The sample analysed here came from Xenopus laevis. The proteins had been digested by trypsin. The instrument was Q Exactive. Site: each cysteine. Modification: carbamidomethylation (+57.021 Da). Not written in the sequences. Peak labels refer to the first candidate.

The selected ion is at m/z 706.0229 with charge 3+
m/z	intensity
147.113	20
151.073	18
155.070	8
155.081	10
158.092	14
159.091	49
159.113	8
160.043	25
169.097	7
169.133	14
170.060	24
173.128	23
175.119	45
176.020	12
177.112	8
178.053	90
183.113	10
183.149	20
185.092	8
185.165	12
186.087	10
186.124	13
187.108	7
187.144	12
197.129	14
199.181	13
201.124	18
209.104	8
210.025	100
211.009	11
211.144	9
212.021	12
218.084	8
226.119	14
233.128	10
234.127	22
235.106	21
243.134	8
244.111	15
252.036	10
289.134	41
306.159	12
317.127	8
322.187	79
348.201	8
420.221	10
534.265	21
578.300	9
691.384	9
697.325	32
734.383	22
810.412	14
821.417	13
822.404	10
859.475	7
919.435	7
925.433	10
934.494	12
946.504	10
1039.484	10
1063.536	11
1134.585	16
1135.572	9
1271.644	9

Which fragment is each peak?
y1-NH3	158.092
y1	175.119
a2	186.124
y4	420.221
y5	534.265
b5	578.300
b6	691.384
y6	697.325
y7	810.412
b8-H2O	859.475
y8	925.433
b9-H2O	946.504
y9	1039.484

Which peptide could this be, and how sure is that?
1. NVVHQLSVSLNDLYNGTSR (90%)

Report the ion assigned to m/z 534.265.
You are looking at y5 at m/z 534.265, which corresponds to the last 5 residues (NGTSR), charge 1+.